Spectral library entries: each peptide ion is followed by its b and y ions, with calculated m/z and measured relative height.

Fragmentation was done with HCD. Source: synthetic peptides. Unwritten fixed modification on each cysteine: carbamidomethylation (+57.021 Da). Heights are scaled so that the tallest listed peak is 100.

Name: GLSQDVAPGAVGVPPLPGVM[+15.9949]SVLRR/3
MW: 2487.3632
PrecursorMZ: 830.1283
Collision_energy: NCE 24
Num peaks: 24
171.113 4 b2
175.119 2 y1
258.145 3 b3
386.203 3 b4
501.230 8 b5
515.795 4 y9(2+)
600.299 10 b6
620.863 1 y11(2+)
669.390 20 y12(2+)
671.336 16 b7
718.924 1 y13(2+)
747.435 12 y14(2+)
768.389 1 b8
796.969 8 y15(2+)
832.487 2 y16(2+)
860.998 5 y17(2+)
896.447 1 b10
909.525 100 y18(2+)
945.043 34 y19(2+)
994.577 8 y20(2+)
1052.091 9 y21(2+)
1116.120 2 y22(2+)
1151.605 2 b13
1159.636 2 y23(2+)

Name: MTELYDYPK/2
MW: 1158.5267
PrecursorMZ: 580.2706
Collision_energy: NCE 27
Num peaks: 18
147.113 3 y1
233.095 43 b2
244.166 27 y2
343.163 2 y5(2+)
362.138 20 b3
399.705 1 y6(2+)
407.229 20 y3
464.227 1 y7(2+)
475.222 7 b4
514.750 7 y8(2+)
522.256 15 y4
638.285 1 b5
685.319 54 y5
753.312 2 b6
798.403 55 y6
916.376 1 b7
927.446 100 y7
1028.494 74 y8

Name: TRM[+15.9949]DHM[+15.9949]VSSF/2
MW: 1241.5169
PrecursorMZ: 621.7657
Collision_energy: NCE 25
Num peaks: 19
166.086 8 y1
253.118 14 y2
258.156 2 b2
329.142 5 b5(2+)
340.150 12 y3
402.660 64 b6(2+)
405.191 2 b3
439.219 7 y4
452.194 100 b7(2+)
495.710 91 b8(2+)
520.218 11 b4
539.226 54 b9(2+)
586.254 7 y5
657.277 26 b5
723.313 7 y6
804.313 14 b6
903.381 16 b7
985.375 3 y8
990.413 4 b8

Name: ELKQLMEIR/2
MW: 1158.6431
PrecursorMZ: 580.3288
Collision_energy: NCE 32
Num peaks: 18
175.119 20 y1
243.134 4 b2
274.647 1 y4(2+)
288.203 50 y2
371.229 3 b3
395.218 1 y6(2+)
417.246 16 y3
459.265 49 y7(2+)
499.287 9 b4
515.807 10 y8(2+)
548.286 46 y4
612.372 2 b5
661.370 81 y5
743.412 2 b6
789.429 100 y6
872.455 1 b7
917.524 29 y7
1030.608 1 y8

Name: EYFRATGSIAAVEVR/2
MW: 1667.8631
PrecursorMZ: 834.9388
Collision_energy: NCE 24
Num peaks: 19
175.119 28 y1
274.187 100 y2
293.113 5 b2
403.230 5 y3
573.336 3 y5
584.293 6 b11(2+)
596.283 9 b4
615.352 5 y12(2+)
633.828 4 b12(2+)
644.373 8 y6
698.349 5 b13(2+)
770.418 69 y14(2+)
844.489 5 y8
901.510 8 y9
1073.595 14 y11
1167.579 6 b11
1266.648 7 b12
1395.690 50 b13
1494.759 11 b14

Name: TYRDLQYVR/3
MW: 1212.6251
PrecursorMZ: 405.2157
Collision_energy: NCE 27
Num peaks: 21
137.597 1 y2(2+)
175.119 27 y1
211.113 1 b3(2+)
265.118 3 b2
268.627 15 b4(2+)
274.187 25 y2
283.158 1 y4(2+)
325.169 6 b5(2+)
389.198 2 b6(2+)
421.219 3 b3
437.251 100 y3
470.730 1 b7(2+)
475.264 47 y7(2+)
536.246 31 b4
556.796 74 y8(2+)
565.309 26 y4
649.330 23 b5
678.393 2 y5
777.389 9 b6
793.420 2 y6
940.452 1 b7

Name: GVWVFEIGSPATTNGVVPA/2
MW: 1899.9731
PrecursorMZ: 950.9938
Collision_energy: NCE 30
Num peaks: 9
187.108 100 y2
286.176 7 y3
343.176 12 b3
442.245 7 b4
589.313 3 b5
718.356 6 b6
831.440 6 b7
926.494 2 y10
975.493 4 b9

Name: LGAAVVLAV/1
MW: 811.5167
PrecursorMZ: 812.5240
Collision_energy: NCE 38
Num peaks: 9
118.086 2 y1
171.113 35 b2
189.123 7 y2
242.150 96 b3
302.207 2 y3
313.187 100 b4
412.255 75 b5
511.324 14 b6
624.408 2 b7